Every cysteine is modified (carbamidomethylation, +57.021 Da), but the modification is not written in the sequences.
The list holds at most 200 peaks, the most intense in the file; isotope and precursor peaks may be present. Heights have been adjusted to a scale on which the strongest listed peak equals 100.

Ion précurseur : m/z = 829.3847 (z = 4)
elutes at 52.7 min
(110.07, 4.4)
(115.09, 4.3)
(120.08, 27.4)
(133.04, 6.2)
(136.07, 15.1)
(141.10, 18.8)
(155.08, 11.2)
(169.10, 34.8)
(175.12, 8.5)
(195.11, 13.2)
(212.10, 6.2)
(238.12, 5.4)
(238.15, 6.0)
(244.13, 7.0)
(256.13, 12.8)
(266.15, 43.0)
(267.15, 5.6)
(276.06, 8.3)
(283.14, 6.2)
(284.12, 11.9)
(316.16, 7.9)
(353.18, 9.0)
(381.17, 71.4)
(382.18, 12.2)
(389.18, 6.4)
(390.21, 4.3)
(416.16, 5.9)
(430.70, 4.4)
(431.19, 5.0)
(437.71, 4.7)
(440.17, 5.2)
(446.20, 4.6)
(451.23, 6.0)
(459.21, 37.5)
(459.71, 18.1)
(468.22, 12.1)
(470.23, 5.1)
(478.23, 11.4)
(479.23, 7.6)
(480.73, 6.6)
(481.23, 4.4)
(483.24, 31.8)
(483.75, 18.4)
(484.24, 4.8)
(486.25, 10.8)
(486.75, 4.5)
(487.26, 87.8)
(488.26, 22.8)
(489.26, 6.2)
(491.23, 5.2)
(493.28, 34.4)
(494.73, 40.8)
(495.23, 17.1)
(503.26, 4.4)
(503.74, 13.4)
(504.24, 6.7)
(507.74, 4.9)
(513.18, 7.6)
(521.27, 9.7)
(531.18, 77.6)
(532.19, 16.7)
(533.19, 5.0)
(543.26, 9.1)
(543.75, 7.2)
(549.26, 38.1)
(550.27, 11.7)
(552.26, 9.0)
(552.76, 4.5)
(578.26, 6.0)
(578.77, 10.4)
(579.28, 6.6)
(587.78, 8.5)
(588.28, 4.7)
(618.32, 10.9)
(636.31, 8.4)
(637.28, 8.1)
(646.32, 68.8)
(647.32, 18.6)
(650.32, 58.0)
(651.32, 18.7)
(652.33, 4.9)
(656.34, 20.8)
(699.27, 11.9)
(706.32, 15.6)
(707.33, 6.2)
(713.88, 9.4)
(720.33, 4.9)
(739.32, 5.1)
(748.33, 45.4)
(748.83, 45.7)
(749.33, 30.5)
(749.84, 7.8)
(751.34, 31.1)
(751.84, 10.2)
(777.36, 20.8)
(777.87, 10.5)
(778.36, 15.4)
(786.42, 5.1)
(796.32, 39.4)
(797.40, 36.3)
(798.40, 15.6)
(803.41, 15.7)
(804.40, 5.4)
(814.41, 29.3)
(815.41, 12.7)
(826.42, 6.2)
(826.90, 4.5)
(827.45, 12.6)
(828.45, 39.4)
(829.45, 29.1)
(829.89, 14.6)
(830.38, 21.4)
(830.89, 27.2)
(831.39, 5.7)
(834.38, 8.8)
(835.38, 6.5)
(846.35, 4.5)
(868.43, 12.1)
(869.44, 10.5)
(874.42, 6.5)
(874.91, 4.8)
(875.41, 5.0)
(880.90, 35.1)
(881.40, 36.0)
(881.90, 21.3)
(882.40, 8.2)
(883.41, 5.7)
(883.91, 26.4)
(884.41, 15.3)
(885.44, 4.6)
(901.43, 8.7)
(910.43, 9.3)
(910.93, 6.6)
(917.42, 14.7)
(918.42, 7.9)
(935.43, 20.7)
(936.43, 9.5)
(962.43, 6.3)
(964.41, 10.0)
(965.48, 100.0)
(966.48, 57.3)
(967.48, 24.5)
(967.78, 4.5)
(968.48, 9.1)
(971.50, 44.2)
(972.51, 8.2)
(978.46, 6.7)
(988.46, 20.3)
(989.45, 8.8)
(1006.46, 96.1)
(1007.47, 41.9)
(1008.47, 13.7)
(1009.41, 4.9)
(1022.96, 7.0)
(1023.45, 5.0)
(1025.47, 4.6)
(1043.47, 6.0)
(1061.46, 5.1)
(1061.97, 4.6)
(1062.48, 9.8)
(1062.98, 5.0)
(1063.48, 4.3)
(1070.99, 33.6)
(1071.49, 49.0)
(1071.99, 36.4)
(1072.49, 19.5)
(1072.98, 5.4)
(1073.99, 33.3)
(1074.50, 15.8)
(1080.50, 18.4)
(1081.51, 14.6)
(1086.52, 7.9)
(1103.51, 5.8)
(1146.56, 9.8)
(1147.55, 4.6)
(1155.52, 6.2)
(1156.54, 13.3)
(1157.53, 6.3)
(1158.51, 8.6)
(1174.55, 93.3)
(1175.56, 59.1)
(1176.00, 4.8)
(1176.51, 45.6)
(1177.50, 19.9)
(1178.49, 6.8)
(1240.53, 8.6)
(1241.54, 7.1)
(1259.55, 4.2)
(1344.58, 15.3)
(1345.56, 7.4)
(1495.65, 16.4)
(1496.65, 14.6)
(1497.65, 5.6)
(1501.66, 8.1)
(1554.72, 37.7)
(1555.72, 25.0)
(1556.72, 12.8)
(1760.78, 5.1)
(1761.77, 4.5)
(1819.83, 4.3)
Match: GPGAHASGAAGTAPAPPGEPPAPGTCDPAFYPSQR, 99%
Chemical formula: C144H212N42O47S
Mass error: -3.4 ppm
Share of listed intensity explained: 70%
Protein: Homeobox protein unc-4 homolog (UNCX, A6NJT0)
Protein positions: 256-290
Organism: Homo sapiens
Neutral mass: 3313.510 Da
Peak identities:
- 175.12: y1 +R
- 390.21: y3 +SQ
- 487.26: y4 +P
- 244.13: y4^2
- 650.32: y5 +Y
- 797.40: y6 +F
- 868.43: y7 +A
- 965.48: y8 +P
- 483.24: y8^2
- 1080.50: y9 +D
- 1240.53: y10 +C
- 1495.65: y13 +PGT
- 748.33: y13^2
- 880.90: y16^2 +PPA
- 1070.99: y20^2
- 155.08: b2 +GP
- 212.10: b3 +G
- 283.14: b4 +A
- 491.23: b6 +HA
- 578.26: b7 +S
- 706.32: b9 +GA
- 777.36: b10 +A
- 389.18: b10^2
- 834.38: b11 +G
- 935.43: b12 +T
- 468.22: b12^2
- 1006.46: b13 +A
- 503.74: b13^2
- 1103.51: b14 +P
- 552.26: b14^2
- 1174.55: b15 +A
- 587.78: b15^2
- 636.31: b16^2 +P
- 1554.72: b19 +PGE
- 910.43: b22^2 +PPA
- 470.23: y4-17
- 739.32: y13-18^2
- 917.42: b12-18
- 459.21: b12-18^2
- 988.46: b13-18
- 494.73: b13-18^2
- 543.26: b14-18^2
- 1156.54: b15-18
- 578.77: b15-18^2
- 901.43: b22-18^2
- 978.46: b24-18^2
- 550.27: a7
- 1146.56: a15
- 141.10: int. AP-28
- 169.10: int. AP
- 195.11: int. PP
- 238.12: int. PGT-18
- 256.13: int. PGT
- 266.15: int. PAP
- 276.06: int. CD
- 284.12: int. PGE
- 316.16: int. PAF
- 381.17: int. PPGE
- 416.16: int. PGTC
- 478.23: int. PPGEP
- 479.23: int. PAFY
- 521.27: int. PPAPGT
- 531.18: int. PGTCD
- 549.26: int. PAPPGE
- 110.07: imm H
- 120.08: imm F
- 133.04: imm C(cam)
- 136.07: imm Y
- 267.15: int. PAP M+1
- 382.18: int. PPGE M+1
- 459.71: b12-18^2 M+1
- 483.75: y8^2 M+1
- 484.24: y8^2 M+2
- 488.26: y4 M+1
- 489.26: y4 M+2
- 495.23: b13-18^2 M+1
- 504.24: b13^2 M+1
- 532.19: int. PGTCD M+1
- 533.19: int. PGTCD M+2
- 543.75: b14-18^2 M+1
- 552.76: b14^2 M+1
- 579.28: b15-18^2 M+1
- 588.28: b15^2 M+1
- 651.32: y5 M+1
- 652.33: y5 M+2
- 707.33: b9 M+1
- 748.83: y13^2 M+1
- 749.33: y13^2 M+2
- 749.84: y13^2 M+3
- 778.36: b10 M+1
- 798.40: y6 M+1
- 835.38: b11 M+1
- 881.40: y16^2 M+1
- 881.90: y16^2 M+2
- 882.40: y16^2 M+3
- 910.93: b22^2 M+1
- 918.42: b12-18 M+1
- 936.43: b12 M+1
- 966.48: y8 M+1
- 967.48: y8 M+2
- 968.48: y8 M+3
- 989.45: b13-18 M+1
- 1007.47: b13 M+1
- 1008.47: b13 M+2
- 1071.49: y20^2 M+1
- 1071.99: y20^2 M+2
- 1072.49: y20^2 M+3
- 1081.51: y9 M+1
- 1147.55: a15 M+1
- 1175.56: b15 M+1
- 1241.54: y10 M+1
- 1496.65: y13 M+1
- 1497.65: y13 M+2
- 1555.72: b19 M+1
- 1556.72: b19 M+2

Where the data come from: Organism of origin: Homo sapiens. The sample: extract: whole proteome; method: triplex SILAC (light/medium/heavy), basic reversed-phase fractionation, Q Exactive; silac mix: light lenalidomide 1 uM, medium lenalidomide 10 uM, heavy DMSO; fraction: 21. Digestion: trypsin. MS/MS fragmentation: HCD.